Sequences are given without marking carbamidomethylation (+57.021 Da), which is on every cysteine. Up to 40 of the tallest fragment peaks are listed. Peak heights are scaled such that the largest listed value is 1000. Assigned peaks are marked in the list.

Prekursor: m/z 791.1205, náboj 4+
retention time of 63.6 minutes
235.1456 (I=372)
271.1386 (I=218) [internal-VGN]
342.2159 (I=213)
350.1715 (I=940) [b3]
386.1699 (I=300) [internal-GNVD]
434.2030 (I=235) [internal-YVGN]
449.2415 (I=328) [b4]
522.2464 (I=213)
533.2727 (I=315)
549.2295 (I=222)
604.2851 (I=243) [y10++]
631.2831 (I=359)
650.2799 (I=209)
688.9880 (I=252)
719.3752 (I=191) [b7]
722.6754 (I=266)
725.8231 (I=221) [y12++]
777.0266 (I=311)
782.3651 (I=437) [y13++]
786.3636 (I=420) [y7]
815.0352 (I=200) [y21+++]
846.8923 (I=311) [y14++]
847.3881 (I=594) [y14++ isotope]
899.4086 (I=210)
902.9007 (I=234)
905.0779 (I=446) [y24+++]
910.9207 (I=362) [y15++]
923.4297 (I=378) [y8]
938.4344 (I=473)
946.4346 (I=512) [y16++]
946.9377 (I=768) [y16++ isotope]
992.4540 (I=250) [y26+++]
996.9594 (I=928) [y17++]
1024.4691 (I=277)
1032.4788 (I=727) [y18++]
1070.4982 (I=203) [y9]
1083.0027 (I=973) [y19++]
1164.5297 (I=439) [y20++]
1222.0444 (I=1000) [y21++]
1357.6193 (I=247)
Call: SVYVGNVDYTATAQELENHFHGCGSIHR - near certain
Mods: only the fixed ones; Formula: C136H201N41O45S; Monoisotopic mass: 3160.4421 Da; Mass error: +3.4 ppm; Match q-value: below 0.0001; Precursor neutral mass: 3160.453 Da

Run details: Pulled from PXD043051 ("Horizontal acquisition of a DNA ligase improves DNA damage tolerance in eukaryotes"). Sample: Adineta vaga. Experimental condition: material: whole animal soluble protein extract. Enzymatic digestion was performed using trypsin. The instrument was timsTOF Pro.